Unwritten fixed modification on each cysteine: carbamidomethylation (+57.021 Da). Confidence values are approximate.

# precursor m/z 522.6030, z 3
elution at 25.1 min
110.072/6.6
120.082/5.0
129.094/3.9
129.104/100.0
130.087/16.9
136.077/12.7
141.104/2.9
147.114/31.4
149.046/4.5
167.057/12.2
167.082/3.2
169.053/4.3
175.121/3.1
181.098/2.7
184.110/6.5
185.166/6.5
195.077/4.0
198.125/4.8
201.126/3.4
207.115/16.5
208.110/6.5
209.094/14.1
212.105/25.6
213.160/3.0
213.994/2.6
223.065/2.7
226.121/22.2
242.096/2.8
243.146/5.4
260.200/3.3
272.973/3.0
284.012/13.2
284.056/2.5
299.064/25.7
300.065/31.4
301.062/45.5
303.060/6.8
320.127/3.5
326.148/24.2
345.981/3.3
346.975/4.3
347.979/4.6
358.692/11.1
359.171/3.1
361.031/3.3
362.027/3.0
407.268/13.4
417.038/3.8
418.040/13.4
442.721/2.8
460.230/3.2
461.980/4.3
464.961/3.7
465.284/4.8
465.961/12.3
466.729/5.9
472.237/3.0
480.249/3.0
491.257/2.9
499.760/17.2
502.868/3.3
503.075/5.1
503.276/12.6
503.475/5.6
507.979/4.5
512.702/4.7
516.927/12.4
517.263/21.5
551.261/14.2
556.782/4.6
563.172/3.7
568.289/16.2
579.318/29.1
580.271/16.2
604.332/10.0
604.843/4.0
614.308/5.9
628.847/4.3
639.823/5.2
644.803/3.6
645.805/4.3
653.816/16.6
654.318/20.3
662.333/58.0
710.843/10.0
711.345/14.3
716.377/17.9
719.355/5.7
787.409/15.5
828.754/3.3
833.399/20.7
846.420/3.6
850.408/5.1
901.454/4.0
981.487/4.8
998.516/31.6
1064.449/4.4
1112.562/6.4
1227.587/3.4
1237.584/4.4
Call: KNPNNPNAHGDFLK
Match probability: 99%
Error: +8.0 ppm | Share of listed intensity explained: 60% | Cleavages seen: 11 of 13 | Protein match: DnaJ homolog subfamily C member 10 (DNAJC10, Q8IXB1) | Species: Homo sapiens | Order not fixed by the main ion series: P3-N4, G10-D11
Explained peaks: 147.11 [y1]; 260.20 [y2]; 407.27 [y3]; 579.32 [y5]; 716.38 [y6]; 358.69 [y6²⁺]; 787.41 [y7]; 901.45 [y8]; 998.52 [y9]; 499.76 [y9²⁺]; 1112.56 [y10]; 556.78 [y10²⁺]; 662.33 [y12²⁺]; 719.36 [y13²⁺]; 243.15 [b2]; 568.29 [b5]; 580.27 [b11²⁺]; 129.10 [y1-H2O]; 130.09 [y1-NH3]; 442.72 [y8-NH3²⁺]; 981.49 [y9-NH3]; 653.82 [y12-NH3²⁺]; 710.84 [y13-NH3²⁺]; 226.12 [b2-NH3]; 551.26 [b5-NH3]; 833.40 [b8-NH3]; 644.80 [b12-H2O²⁺]; 516.93 [precursor-NH3³⁺]; 184.11 [internal NP-CO]; 212.11 [internal NP]; 320.13 [internal GDF]; 326.15 [internal NPN]; 110.07 [Imm-H]; 120.08 [Imm-F]; 517.26 [precursor-NH3³⁺ iso1]; 654.32 [y12-NH3²⁺ iso1]; 711.35 [y13-NH3²⁺ iso1]

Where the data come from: The sample derives from Homo sapiens. Fragmentation | HCD.